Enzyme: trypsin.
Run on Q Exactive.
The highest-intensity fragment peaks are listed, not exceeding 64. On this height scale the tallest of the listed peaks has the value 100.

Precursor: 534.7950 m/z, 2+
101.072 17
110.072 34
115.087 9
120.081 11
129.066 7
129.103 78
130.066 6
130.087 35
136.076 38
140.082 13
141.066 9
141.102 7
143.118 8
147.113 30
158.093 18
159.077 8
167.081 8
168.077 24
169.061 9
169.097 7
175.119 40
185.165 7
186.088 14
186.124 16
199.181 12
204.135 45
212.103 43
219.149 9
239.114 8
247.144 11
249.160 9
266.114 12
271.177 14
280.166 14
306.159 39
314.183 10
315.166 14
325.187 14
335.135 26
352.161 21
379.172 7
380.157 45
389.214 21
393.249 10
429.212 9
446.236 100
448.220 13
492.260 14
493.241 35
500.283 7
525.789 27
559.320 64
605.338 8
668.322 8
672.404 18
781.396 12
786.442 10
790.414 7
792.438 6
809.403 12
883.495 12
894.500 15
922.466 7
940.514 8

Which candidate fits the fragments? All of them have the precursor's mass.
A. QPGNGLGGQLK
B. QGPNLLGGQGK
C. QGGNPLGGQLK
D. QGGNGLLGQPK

B, namely QGPNLLGGQGK. How many b and y ions does each candidate match? 6 for A, 12 for B, 6 for C and 5 for D.

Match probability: 0.99
Peaks accounted for: a1 (101.072); y1-H2O (129.103); y1-NH3 (130.087); y1 (147.113); a2 (158.093); b2-H2O (168.077); b2-NH3 (169.061); b2 (186.088); y2-H2O (186.124); y2 (204.135); internal PN (212.103); b3-NH3 (266.114); y6^2 (280.166); y3-H2O (314.183); y3-NH3 (315.166); internal PNL (325.187); b4-H2O (379.172); b4-NH3 (380.157); y4 (389.214); y5-NH3 (429.212); y5 (446.236); b5-H2O (492.260); b5-NH3 (493.241); precursor-H2O^2 (525.789); y6 (559.320); b6-H2O (605.338); y7 (672.404); y8 (786.442); y9 (883.495); b10 (922.466); y10 (940.514)